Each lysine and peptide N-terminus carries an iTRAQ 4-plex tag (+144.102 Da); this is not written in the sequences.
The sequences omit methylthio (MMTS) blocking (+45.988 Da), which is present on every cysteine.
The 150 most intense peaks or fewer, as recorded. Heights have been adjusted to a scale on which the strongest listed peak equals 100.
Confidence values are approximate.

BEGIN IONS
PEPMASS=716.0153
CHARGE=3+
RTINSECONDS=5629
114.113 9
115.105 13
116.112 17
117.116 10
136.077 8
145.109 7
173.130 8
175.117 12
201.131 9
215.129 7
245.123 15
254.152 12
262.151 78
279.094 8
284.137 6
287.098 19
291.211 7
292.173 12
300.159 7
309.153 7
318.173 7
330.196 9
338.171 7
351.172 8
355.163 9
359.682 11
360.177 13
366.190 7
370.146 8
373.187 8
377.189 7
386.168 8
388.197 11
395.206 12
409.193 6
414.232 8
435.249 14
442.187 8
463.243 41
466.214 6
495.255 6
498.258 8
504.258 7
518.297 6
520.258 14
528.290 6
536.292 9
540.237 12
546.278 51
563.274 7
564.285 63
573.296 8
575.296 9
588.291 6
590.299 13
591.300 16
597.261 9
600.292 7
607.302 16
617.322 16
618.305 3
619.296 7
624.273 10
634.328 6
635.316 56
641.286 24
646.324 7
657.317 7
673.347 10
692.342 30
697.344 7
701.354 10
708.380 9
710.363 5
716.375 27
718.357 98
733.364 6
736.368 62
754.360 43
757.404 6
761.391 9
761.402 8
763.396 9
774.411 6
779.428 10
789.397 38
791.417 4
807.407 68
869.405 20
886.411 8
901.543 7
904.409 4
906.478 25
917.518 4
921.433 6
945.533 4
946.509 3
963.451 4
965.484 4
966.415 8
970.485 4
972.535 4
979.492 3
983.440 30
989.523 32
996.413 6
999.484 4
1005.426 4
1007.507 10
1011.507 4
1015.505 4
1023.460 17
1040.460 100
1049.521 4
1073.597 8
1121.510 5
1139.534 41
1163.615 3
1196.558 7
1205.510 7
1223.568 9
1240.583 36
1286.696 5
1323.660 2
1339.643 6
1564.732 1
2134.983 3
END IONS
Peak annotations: 175.117 (y1) | 262.151 (y2) | 540.237 (y4) | 641.286 (y5) | 754.360 (y6) | 869.405 (y7) | 983.440 (y8) | 1040.460 (y9) | 1139.534 (y10) | 1240.583 (y11) | 1339.643 (y12) | 292.173 (b1) | 463.243 (b3) | 564.285 (b4) | 635.316 (b5) | 736.368 (b6) | 807.407 (b7) | 906.478 (b8) | 1007.507 (b9) | 1163.615 (b11) | 245.123 (y2-NH3) | 624.273 (y5-NH3) | 966.415 (y8-NH3) | 1121.510 (y10-H2O) | 1223.568 (y11-NH3) | 697.344 (y13-NH3++) | 1564.732 (y15-H2O) | 546.278 (b4-H2O) | 617.322 (b5-H2O) | 618.305 (b5-NH3) | 718.357 (b6-H2O) | 789.397 (b7-H2O) | 989.523 (b9-H2O) | 435.249 (a3) | 536.292 (a4) | 708.380 (a6) | 287.098 (GND internal) | 386.168 (VGND internal) | 136.077 (immonium Y) | 145.109 (cleaved tag) | 114.113 (reporter) | 115.105 (reporter) | 116.112 (reporter) | 117.116 (reporter)
Plausible peptides:
#1 FGNTATAVTVGNDLTYDSR [99%]
Modifications: only the fixed ones | Chemical formula: C89[13C]3H144N25[15N]O33 | Precursor mass error: -10.2 ppm | Protein: Outer membrane protein assembly factor BamA (bamA, A0A2W1KR75) | Species: Acidithiobacillus ferrooxidans | Order not fixed by the main ion series: G2-N3, Y16-D17

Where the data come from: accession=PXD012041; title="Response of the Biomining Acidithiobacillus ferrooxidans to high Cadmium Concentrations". The sample was taken from Acidithiobacillus ferrooxidans ATCC 53993. The digesting enzyme was trypsin. Spectrometer: TripleTOF 5600.